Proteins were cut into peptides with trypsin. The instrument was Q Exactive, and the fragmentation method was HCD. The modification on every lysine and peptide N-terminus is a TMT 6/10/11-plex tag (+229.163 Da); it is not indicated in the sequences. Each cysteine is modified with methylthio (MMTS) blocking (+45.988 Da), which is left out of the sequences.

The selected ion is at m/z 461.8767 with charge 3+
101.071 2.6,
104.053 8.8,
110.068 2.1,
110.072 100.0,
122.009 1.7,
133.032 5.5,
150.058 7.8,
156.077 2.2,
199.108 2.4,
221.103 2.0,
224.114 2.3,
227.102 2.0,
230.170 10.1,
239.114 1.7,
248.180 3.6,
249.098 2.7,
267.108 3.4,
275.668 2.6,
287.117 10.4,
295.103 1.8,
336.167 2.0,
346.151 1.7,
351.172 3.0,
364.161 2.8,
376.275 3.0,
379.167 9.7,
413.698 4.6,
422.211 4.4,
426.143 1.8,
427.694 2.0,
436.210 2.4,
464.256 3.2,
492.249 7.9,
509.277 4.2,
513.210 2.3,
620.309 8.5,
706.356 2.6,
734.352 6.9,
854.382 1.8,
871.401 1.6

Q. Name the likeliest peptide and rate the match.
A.
- CLQNHPEHM | very high

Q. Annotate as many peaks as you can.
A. y1 (150.058), y2 (287.117), y4 (513.210), b1 (379.167), b2 (492.249), b3 (620.309), b4 (734.352), b5²⁺ (436.210), b5-NH3 (854.382), b5-NH3²⁺ (427.694), a1 (351.172), a2 (464.256), a4 (706.356), int(PE-CO) (199.108), int(PE) (227.102), int(EH-CO) (239.114), int(EH-H2O) (249.098), int(EH) (267.108), int(HPE-H2O) (346.151), int(HPE) (364.161), immonium Q (101.071), immonium M (104.053), immonium H (110.072), intact tag (230.170)